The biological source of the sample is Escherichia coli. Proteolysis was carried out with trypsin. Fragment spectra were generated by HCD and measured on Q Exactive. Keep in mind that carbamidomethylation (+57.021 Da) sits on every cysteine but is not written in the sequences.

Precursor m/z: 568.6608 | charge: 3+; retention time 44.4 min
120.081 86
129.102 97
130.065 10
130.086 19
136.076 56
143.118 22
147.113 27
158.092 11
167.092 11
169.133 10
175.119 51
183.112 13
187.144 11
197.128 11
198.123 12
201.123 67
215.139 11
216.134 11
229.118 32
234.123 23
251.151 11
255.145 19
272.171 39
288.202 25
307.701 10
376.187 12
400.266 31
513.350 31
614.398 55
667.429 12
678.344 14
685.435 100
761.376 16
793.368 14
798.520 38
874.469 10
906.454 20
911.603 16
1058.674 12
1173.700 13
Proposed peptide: VESSKDFLIATLKPR
Assignment confidence: 0.99
Precursor mass error: -0.7 ppm
Matched intensity: 67%
Backbone bonds with an ion: 11 of 14
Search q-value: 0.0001
Source protein: Fumarate reductase iron-sulfur subunit (frdB, P0AC49)
Residues: 230-244
Species: Escherichia coli
Peak assignments:
y1: 175.119
y2: 272.171
y3: 400.266
y4: 513.350
y5: 614.398
y5 2+: 307.701
y6: 685.435
y7: 798.520
y8: 911.603
y9: 1058.674
y10: 1173.700
b2: 229.118
b7: 793.368
b8: 906.454
y1-NH3: 158.092
y2-NH3: 255.145
y6-H2O: 667.429
a2: 201.123
TL-CO internal: 187.144
TL-H2O internal: 197.128
SK-H2O internal: 198.123
TL internal: 215.139
SK internal: 216.134
DFL internal: 376.187
imm F: 120.081